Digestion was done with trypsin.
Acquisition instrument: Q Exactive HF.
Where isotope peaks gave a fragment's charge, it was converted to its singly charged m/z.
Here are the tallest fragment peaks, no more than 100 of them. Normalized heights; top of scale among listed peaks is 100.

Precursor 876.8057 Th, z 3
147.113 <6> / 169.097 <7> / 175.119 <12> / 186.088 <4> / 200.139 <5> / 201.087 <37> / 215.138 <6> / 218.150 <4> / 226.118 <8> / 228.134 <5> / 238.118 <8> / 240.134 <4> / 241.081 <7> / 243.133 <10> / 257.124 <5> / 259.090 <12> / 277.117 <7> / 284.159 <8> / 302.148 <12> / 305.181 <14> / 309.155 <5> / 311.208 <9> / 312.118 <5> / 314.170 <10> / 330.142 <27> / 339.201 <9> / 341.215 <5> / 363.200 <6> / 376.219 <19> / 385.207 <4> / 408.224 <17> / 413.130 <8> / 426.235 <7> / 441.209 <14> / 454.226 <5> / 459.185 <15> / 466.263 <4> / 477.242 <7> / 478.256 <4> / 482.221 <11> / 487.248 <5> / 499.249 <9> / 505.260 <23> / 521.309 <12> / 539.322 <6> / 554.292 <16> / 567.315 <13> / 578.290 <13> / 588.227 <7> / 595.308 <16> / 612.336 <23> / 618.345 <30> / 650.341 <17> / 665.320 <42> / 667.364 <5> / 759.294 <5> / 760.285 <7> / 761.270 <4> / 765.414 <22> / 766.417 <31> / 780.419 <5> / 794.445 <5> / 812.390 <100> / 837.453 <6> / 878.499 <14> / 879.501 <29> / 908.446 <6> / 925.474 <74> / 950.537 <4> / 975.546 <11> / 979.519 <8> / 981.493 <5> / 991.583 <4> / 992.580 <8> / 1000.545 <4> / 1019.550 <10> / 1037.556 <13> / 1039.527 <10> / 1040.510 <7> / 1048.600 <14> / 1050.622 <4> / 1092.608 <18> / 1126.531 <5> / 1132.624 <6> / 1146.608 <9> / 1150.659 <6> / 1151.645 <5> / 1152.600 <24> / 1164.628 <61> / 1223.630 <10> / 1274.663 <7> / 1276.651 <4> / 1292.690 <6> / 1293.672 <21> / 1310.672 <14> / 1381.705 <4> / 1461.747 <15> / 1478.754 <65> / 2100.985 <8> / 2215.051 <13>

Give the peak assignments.
y(1) +R at 175.119; y(3) +ST at 363.200; y(4) +N at 477.242; y(5) +T at 578.290; y(6) +S at 665.320; y(7) +F at 812.390; y(8) +L at 925.474; y(10) +NL at 1152.600; y(11) +A at 1223.630; y(12) +S at 1310.672; y(13) +A at 1381.705; y(14) +P at 1478.754; b(2) +LE at 243.133; b(3) +A at 314.170; b(4) +A at 385.207; b(5) +N at 499.249; b(6) +L at 612.336; b(8) +PA at 780.419; b(9) +G at 837.453; b(10) +I at 950.537; b(11) +S at 1037.556; b(12) +L at 1150.659; y(8)-NH3 at 908.446; y(14)-NH3 at 1461.747; b(5)-NH3 at 482.221; b(6)-NH3 at 595.308; b(11)-H2O at 1019.550; b(12)-H2O at 1132.624; a(2) at 215.138; int PA at 169.097; int AN at 186.088; int NL-CO at 200.139; int EA at 201.087; int PAG at 226.118; int NL at 228.134; int AAN at 257.124; int LPAG at 339.201; int NLL at 341.215; int PAGIS at 426.235; int PASAN at 441.209; int PAGISL at 539.322; int PASANL at 554.292

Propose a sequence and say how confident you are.
LEAANLPAGISLPASANLLFSTNSTR 0.99

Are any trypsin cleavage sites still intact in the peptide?
Count: 0.

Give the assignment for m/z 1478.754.
At m/z 1478.754 the ion is y(14), which denotes the last 14 residues (PASANLLFSTNSTR), charge 1+.